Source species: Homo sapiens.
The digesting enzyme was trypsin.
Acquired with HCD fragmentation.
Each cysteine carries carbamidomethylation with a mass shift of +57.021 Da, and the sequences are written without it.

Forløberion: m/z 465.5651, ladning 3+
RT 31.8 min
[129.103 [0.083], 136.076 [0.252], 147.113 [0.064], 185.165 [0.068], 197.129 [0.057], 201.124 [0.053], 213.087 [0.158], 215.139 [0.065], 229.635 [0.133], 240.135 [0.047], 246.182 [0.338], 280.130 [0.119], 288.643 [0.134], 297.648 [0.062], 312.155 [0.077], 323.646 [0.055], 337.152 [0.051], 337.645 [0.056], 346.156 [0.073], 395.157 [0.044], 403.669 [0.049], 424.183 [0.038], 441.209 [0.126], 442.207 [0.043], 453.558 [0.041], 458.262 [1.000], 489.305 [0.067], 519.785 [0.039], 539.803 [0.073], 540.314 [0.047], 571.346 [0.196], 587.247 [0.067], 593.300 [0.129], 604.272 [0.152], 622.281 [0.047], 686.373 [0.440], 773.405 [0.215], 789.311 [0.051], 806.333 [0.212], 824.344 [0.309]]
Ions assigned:
147.11  y1
246.18  y2
458.26  y4
229.64  y4^2+
571.35  y5
686.37  y6
773.41  y7
622.28  b5
824.34  b7
129.10  y1-18
240.14  b2-18
441.21  b4-18
604.27  b5-18
346.16  b6-18^2+
806.33  b7-18
403.67  b7-18^2+
213.09  int(PD)
312.16  int(PDV)
136.08  immonium Y
Candidate: EKSNYSDIPDVK - near certain
Chemical formula: C60H95N15O23 | Calculated monoisotopic mass: 1393.6725 Da | Precursor mass error: +0.7 ppm | Explained intensity: 74% | Backbone bonds with an ion: 6 of 11 | Protein: Volume-regulated anion channel subunit LRRC8B (LRRC8B, Q6P9F7) | Residues: 352-363 | Precursor neutral mass: 1393.673 Da | Stretches of unproven order: E1-Y5, P9-D10